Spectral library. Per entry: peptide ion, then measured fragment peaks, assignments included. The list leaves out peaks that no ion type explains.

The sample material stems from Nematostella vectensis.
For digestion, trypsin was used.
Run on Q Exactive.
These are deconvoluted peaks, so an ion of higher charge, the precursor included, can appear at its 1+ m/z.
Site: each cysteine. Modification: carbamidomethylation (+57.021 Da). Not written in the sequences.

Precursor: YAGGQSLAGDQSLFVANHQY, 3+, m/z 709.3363
{878.413, 100} "y7"
{1117.488, 96} "b12-H2O"
{731.346, 69} "y6"
{632.277, 67} "y5"
{1135.502, 39} "b12"
{447.199, 35} "y3"
{677.327, 24} "b7"
{615.253, 22} "y5-NH3"
{207.113, 22} "a2"
{561.240, 22} "y4"
{235.107, 20} "b2"
{861.392, 18} "y7-NH3"
{451.204, 16} "ANHQ internal"
{659.311, 16} "b7-H2O"
{920.404, 15} "b10"
{991.501, 15} "y8"
{714.321, 15} "y6-NH3"
{292.129, 15} "b3"
{266.125, 14} "HQ internal"
{1078.524, 13} "y9"
{252.110, 13} "NH internal"
{323.146, 13} "ANH internal"
{477.209, 13} "b5"
{748.353, 13} "b8"
{244.093, 11} "DQ internal"
{544.211, 10} "y4-NH3"
{173.129, 9} "SL-CO internal"
{1248.583, 8} "b13"
{310.139, 8} "y2"
{201.123, 7} "SL internal"
Reliability: high, 99%

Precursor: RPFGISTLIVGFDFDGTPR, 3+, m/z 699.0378
{1011.451, 100} "y9"
{872.498, 98} "b8"
{985.582, 79} "b9"
{759.413, 41} "b7"
{430.241, 39} "y4"
{1110.521, 38} "y10"
{692.337, 36} "y6"
{741.403, 31} "b7-H2O"
{954.429, 31} "y8"
{807.362, 30} "y7"
{957.587, 25} "a9"
{844.505, 21} "a8"
{854.488, 17} "b8-H2O"
{1141.676, 14} "b11"
{272.172, 13} "y2"
{1084.658, 9} "b10"
{255.145, 8} "y2-NH3"
{1223.603, 8} "y11"
{175.119, 7} "y1"
{177.102, 6} "FG-CO internal"
{412.230, 6} "y4-H2O"
{571.334, 5} "b5"
{320.124, 5} "GFD internal"
{1056.658, 5} "a10"
{263.103, 4} "FD internal"
{185.165, 4} "IV-CO internal"
{731.420, 4} "a7"
{205.098, 4} "FG internal"
{993.437, 3} "y9-H2O"
{235.107, 3} "FD-CO internal"
{419.193, 3} "VGFD internal"
{199.181, 3} "LI-CO internal"
{373.221, 3} "y3"
{458.250, 3} "b4"
{213.160, 2} "IV internal"
{217.133, 2} "PF-CO internal"
{640.358, 2} "b6-H2O"
{658.363, 2} "b6"
{245.130, 2} "PF internal"
{201.124, 2} "IS internal"
{227.175, 2} "LI internal"
Reliability: high, 99%